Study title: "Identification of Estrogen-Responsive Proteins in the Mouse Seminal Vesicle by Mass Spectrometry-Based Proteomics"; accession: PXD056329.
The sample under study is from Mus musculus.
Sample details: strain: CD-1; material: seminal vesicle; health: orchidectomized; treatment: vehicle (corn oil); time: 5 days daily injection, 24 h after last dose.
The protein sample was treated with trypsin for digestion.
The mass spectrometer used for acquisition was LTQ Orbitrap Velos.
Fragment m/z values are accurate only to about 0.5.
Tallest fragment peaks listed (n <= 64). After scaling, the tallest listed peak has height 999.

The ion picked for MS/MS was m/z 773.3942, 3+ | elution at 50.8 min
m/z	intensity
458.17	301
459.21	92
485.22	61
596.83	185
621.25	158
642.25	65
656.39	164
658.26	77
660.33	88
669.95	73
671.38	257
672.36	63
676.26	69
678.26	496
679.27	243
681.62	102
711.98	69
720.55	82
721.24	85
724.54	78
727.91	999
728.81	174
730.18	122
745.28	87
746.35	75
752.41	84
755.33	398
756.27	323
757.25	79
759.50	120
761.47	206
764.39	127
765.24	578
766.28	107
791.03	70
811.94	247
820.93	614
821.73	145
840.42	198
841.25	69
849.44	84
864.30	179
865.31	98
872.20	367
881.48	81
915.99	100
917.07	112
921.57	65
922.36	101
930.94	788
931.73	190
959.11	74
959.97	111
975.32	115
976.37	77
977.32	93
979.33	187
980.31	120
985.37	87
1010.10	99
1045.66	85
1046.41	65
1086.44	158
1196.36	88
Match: IDATSASM[+15.9949]LASKFDVSGYPTIK, probability 0.99
Molecular formula: C102H164N24O35S
Calculated mass: 2317.1512 Da
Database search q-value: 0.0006
Order not fixed by the main ion series: I1-D2, T4-S5, A6-A10, S11-K12, F13-D14, P19-I21
Identified fragments:
458.17	301	y4
459.21	92	y4 M+1
485.22	61	unassigned
596.83	185	b12++
621.25	158	y5
642.25	65	unassigned
656.39	164	unassigned
658.26	77	unassigned
660.33	88	unassigned
669.95	73	unassigned
671.38	257	y12++
672.36	63	unassigned
676.26	69	unassigned
678.26	496	y6
679.27	243	y6 M+1
681.62	102	unassigned
711.98	69	unassigned
720.55	82	unassigned
721.24	85	unassigned
724.54	78	unassigned
727.91	999	b14++
728.81	174	unassigned
730.18	122	unassigned
745.28	87	unassigned
746.35	75	unassigned
752.41	84	unassigned
755.33	398	unassigned
756.27	323	unassigned
757.25	79	unassigned
759.50	120	unassigned
761.47	206	unassigned
764.39	127	unassigned
765.24	578	y7
766.28	107	y7 M+1
791.03	70	unassigned
811.94	247	b16-H2O++
820.93	614	b16++
821.73	145	unassigned
840.42	198	b17-H2O++
841.25	69	unassigned
849.44	84	b17++
864.30	179	y8
865.31	98	y8 M+1
872.20	367	unassigned
881.48	81	unassigned
915.99	100	y17++
917.07	112	unassigned
921.57	65	unassigned
922.36	101	unassigned
930.94	788	b18++
931.73	190	unassigned
959.11	74	unassigned
959.97	111	unassigned
975.32	115	unassigned
976.37	77	unassigned
977.32	93	b10
979.33	187	y9 or b19++
980.31	120	unassigned
985.37	87	unassigned
1010.10	99	y19++
1045.66	85	y20++
1046.41	65	b11-H2O
1086.44	158	b21++
1196.36	88	unassigned